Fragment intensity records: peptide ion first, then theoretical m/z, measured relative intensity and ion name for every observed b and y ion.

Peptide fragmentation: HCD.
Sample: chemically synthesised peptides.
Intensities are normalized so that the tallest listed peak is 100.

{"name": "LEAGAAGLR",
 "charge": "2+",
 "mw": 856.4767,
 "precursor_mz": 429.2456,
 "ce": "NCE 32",
 "mz_array": [175.1190, 243.1339, 314.1711, 345.2245, 416.2616, 487.2987, 544.3202, 615.3573, 744.3999],
 "intensity_array": [7, 28, 1, 8, 14, 6, 31, 100, 25],
 "assignment": ["y(1)", "b(2)", "b(3)", "y(3)", "y(4)", "y(5)", "y(6)", "y(7)", "y(8)"]}

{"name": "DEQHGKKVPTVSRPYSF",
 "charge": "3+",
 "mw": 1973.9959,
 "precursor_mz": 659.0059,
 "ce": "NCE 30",
 "mz_array": [166.0863, 245.0768, 253.1183, 373.1354, 412.2065, 461.7407, 510.1943, 510.2671, 513.2344, 527.2719, 560.7909, 567.2158, 576.8060, 610.3251, 640.8535, 669.3355, 695.3107, 731.8917, 733.4117, 756.3675, 801.9412, 823.4057, 855.4359, 861.9497, 865.9705, 905.4658, 922.4741, 956.4836, 1053.5364, 1152.6047],
 "intensity_array": [14, 8, 6, 6, 20, 78, 8, 8, 6, 100, 8, 6, 6, 10, 2, 4, 14, 4, 8, 26, 16, 16, 32, 2, 2, 14, 32, 30, 74, 6],
 "assignment": ["y(1)", "b(2)", "y(2)", "b(3)", "b(7)^2", "b(8)^2", "b(4)", "b(9)^2", "y(4)", "y(9)^2", "b(10)^2", "b(5)", "y(10)^2", "b(11)^2", "y(11)^2", "y(5)", "b(6)", "b(13)^2", "y(13)^2", "y(6)", "y(14)^2", "b(7)", "y(7)", "b(15)^2", "y(15)^2", "b(16)^2", "b(8)", "y(8)", "y(9)", "y(10)"]}

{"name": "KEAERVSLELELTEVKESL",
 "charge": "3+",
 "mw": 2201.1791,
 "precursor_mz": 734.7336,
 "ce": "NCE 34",
 "mz_array": [132.1019, 219.1339, 258.1448, 457.2587, 476.2715, 521.7800, 575.3399, 578.3220, 614.3256, 642.8433, 699.3854, 704.3825, 749.9092, 800.4261, 805.4302, 814.4305, 863.9647, 913.5101, 918.5142, 1042.5527, 1155.6368, 1284.6794],
 "intensity_array": [58, 33, 25, 17, 92, 75, 33, 50, 17, 100, 33, 25, 17, 8, 58, 17, 17, 17, 17, 50, 8, 17],
 "assignment": ["y(1)", "y(2)", "b(2)", "b(8)^2", "y(4)", "b(9)^2", "y(5)", "b(10)^2", "b(5)", "b(11)^2", "b(12)^2", "y(6)", "b(13)^2", "b(7)", "y(7)", "b(14)^2", "b(15)^2", "b(8)", "y(8)", "b(9)", "b(10)", "b(11)"]}

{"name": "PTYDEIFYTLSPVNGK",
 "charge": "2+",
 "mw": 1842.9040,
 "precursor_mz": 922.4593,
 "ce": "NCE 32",
 "mz_array": [147.1128, 199.1077, 204.1343, 318.1772, 362.1711, 417.2456, 477.1980, 514.2984, 601.3304, 606.2406, 714.4145, 719.3246, 815.4622, 866.3931, 978.5255, 1029.4564, 1125.5939, 1130.5040, 1238.6780, 1367.7206, 1482.7474, 1645.8108, 1746.8585],
 "intensity_array": [3, 27, 11, 35, 6, 4, 44, 100, 48, 50, 15, 21, 30, 8, 30, 3, 39, 2, 11, 5, 6, 6, 2],
 "assignment": ["y(1)", "b(2)", "y(2)", "y(3)", "b(3)", "y(4)", "b(4)", "y(5)", "y(6)", "b(5)", "y(7)", "b(6)", "y(8)", "b(7)", "y(9)", "b(8)", "y(10)", "b(9)", "y(11)", "y(12)", "y(13)", "y(14)", "y(15)"]}

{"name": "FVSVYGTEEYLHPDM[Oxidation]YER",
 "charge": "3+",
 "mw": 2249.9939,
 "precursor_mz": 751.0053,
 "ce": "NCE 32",
 "mz_array": [175.1190, 247.1441, 334.1761, 433.2445, 467.2249, 482.2031, 614.2603, 620.2768, 684.7981, 729.2872, 749.3194, 799.8432, 826.3400, 828.3539, 909.8856, 959.4198, 963.3989, 1002.9359, 1076.4829, 1239.5463, 1368.5889],
 "intensity_array": [16, 62, 32, 3, 3, 7, 14, 10, 6, 3, 8, 13, 100, 44, 65, 7, 50, 40, 19, 11, 4],
 "assignment": ["y(1)", "b(2)", "b(3)", "b(4)", "y(3)", "y(7)^2", "y(4)", "y(9)^2", "y(10)^2", "y(5)", "y(11)^2", "y(12)^2", "y(6)", "y(13)^2", "y(14)^2", "y(15)^2", "y(7)", "y(16)^2", "y(8)", "y(9)", "y(10)"]}

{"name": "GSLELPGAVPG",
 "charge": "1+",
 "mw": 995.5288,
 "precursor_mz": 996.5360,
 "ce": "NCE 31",
 "mz_array": [173.0921, 258.1448, 272.1605, 387.1874, 497.2718, 500.2715, 597.3243, 610.3559, 725.3828, 824.4512],
 "intensity_array": [22, 19, 11, 83, 100, 35, 7, 10, 74, 99],
 "assignment": ["y(2)", "b(3)", "y(3)", "b(4)", "y(6)", "b(5)", "b(6)", "y(7)", "b(8)", "b(9)"]}